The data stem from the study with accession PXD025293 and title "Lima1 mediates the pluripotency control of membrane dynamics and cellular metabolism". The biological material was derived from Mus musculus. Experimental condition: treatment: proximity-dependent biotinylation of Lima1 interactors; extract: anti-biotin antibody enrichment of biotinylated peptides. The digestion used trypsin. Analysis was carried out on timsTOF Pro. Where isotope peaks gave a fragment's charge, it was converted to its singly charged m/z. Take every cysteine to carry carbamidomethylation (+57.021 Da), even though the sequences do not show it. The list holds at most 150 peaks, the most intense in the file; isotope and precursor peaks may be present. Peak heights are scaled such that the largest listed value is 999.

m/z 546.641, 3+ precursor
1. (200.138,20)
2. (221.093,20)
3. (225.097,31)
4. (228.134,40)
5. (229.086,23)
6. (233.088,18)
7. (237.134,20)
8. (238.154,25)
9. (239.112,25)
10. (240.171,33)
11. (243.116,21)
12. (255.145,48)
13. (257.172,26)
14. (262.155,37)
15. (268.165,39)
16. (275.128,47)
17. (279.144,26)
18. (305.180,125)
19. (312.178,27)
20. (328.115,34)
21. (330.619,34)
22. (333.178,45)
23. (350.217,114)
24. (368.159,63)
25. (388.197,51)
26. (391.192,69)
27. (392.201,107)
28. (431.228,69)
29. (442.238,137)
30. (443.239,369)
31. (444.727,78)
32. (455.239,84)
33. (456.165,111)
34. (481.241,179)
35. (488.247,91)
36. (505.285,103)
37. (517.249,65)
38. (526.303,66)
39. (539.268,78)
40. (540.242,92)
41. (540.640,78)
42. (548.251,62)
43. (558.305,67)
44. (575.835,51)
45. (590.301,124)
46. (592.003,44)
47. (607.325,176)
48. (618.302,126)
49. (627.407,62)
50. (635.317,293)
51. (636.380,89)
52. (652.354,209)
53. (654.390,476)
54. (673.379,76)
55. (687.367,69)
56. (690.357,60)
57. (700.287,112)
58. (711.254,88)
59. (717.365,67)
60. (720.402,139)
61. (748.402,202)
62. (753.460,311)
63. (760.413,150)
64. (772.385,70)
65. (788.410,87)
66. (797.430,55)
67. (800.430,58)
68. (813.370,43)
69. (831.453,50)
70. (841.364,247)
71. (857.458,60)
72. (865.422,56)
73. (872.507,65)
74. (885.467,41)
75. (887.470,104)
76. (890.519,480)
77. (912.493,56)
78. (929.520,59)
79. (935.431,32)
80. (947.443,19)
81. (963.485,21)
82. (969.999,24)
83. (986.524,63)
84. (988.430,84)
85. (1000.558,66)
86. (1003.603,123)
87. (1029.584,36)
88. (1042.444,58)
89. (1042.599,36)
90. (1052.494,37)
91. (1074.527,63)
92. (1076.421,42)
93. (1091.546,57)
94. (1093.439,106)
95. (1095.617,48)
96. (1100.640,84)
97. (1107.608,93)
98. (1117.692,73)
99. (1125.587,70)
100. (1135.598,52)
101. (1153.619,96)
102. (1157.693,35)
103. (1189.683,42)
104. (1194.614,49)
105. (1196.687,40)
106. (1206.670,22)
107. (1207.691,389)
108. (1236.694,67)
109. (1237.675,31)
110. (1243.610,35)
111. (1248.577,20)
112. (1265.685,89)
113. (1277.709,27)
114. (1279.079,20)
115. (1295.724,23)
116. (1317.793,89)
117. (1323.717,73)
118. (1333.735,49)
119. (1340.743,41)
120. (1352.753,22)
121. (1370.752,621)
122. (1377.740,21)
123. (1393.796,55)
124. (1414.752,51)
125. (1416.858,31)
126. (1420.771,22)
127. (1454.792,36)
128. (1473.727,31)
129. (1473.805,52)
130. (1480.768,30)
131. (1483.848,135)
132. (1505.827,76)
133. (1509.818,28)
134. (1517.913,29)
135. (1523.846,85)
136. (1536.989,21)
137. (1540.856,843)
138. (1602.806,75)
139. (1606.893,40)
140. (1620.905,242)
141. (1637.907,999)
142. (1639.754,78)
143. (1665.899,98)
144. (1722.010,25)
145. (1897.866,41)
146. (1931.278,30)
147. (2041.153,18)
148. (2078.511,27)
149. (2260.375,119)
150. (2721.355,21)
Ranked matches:
* PGLYGFLHVIVHSAK | very strong
Modified residues: none
Theoretical neutral mass: 1636.9089 Da
Bond coverage: 12 of 14
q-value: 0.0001
Taxon: Mus musculus
Neutral mass: 1636.901 Da
Peptide ends: one end was not made by the enzyme
Order taken from the database: I10-V11, A14-K15
Fragment annotation: 305.180 y3, 442.238 y4, 654.390 y6, 753.460 y7, 890.519 y8, 1003.603 y9, 575.835 y10 2+, 1207.691 y11, 1370.752 y12, 1483.848 y13, 1540.856 y14, 268.165 b3, 431.228 b4, 488.247 b5, 635.317 b6, 748.402 b7, 885.467 b8, 443.239 b8 2+, 1196.687 b11, 1333.735 b12, 1420.771 b13, 200.138 y2-H2O, 262.155 y5-H2O 2+, 636.380 y6-H2O, 872.507 y8-H2O, 1189.683 y11-H2O, 1352.753 y12-H2O, 1523.846 y14-NH3, 1473.805 b14-H2O, 240.171 a3, 607.325 a6, 720.402 a7, 857.458 a8, 540.640 prec-H2O 3+, 1637.907 prec, 221.093 internal-YG, 225.097 internal-HS, 237.134 internal-HV, 350.217 internal-LHV, 368.159 internal-YGF, 455.239 internal-GFLH, 481.241 internal-LYGF